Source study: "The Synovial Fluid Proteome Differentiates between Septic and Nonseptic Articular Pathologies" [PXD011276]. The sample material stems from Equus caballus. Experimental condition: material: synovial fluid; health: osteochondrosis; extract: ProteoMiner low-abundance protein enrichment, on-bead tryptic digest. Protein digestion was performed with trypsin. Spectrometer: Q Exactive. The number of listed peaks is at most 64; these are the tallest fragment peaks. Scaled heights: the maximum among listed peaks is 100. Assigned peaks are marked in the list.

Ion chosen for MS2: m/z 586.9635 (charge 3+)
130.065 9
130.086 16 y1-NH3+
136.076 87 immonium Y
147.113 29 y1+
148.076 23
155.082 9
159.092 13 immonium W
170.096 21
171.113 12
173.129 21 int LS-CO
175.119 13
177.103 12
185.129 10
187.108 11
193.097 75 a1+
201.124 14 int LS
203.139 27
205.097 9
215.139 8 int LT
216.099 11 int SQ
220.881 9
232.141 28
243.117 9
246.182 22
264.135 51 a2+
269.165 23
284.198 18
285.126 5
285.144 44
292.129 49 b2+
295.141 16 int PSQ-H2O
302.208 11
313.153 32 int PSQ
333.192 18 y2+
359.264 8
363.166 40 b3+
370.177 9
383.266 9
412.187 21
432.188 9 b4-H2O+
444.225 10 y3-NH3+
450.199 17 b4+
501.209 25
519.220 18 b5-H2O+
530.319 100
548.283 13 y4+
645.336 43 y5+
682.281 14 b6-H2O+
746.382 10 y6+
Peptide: (+57.02)-YAASSYLSLTPSQWK (confidence 75%)
Observed mass: 1757.869 Da